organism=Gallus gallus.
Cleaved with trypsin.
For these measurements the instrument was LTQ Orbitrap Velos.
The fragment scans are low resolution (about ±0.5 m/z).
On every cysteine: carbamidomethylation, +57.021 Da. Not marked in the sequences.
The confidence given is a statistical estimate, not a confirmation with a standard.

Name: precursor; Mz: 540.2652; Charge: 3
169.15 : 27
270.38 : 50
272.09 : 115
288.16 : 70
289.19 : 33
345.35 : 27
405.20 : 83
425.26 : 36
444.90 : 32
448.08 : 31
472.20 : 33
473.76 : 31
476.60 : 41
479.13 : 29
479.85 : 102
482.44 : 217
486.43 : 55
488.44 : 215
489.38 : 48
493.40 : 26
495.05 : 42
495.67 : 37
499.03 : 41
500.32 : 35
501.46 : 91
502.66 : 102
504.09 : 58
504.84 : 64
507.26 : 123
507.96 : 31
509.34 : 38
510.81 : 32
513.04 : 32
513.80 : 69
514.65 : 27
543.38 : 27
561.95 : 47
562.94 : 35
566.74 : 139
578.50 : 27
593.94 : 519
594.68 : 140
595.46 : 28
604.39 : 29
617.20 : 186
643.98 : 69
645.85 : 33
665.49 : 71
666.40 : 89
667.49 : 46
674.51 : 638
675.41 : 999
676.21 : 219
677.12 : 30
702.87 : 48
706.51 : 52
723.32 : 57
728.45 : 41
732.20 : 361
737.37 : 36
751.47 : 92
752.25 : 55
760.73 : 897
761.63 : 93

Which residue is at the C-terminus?
Arginine, i.e. R.

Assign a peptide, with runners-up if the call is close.
VGLYTQCM[Oxidation]GPAHLR (prob. 0.99)

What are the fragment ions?
288.16 y2, 405.20 a4, 425.26 y3, 488.44 y12^3, 507.26 y13^3, 593.94 y10^2, 666.40 b12^2 or y11-H2O^2, 675.41 y11^2, 732.20 y12^2, 751.47 y13-H2O^2, 760.73 y13^2

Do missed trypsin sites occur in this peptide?
None.

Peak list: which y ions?
y2, y3, y10, y11, y12 and y13.

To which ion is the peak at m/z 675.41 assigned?
At m/z 675.41: y11^2, corresponding to the last 11 residues (YTQCMGPAHLR), charge 2+.